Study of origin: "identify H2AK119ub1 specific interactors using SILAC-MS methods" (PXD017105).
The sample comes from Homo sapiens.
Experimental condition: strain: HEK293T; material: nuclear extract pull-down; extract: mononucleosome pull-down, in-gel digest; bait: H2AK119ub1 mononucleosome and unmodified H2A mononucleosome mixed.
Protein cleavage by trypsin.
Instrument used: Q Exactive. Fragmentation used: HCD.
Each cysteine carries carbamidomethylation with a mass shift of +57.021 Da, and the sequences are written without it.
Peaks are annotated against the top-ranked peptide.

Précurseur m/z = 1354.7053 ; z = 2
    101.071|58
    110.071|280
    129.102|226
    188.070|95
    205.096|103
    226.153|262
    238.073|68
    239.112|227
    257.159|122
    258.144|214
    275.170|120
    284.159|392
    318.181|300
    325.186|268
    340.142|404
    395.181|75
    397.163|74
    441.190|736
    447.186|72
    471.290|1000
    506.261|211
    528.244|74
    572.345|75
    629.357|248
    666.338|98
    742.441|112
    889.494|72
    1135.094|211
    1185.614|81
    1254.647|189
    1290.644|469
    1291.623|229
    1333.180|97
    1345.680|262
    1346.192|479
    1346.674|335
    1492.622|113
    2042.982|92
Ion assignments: 275.170 = y2, 471.290 = y4, 572.345 = y5, 629.357 = y6, 742.441 = y7, 340.142 = b3, 441.190 = b4, 666.338 = b6, 129.102 = y1-H2O, 257.159 = y2-H2O, 258.144 = y2-NH3, 1346.192 = prec-NH3^2, 226.153 = int. PK, 239.112 = int. HT, 318.181 = int. FLG, 325.186 = int. PVQ, 101.071 = immonium Q, 110.071 = immonium H
Best hit: AMHTPKPAVGEEKDINTFLGTPVQK 0.90
Modifications: none
Elemental formula: C120H194N32O37S
Calculated monoisotopic mass: 2707.4003 Da
Error: -1.6 ppm
Bonds covered: 8 of 24
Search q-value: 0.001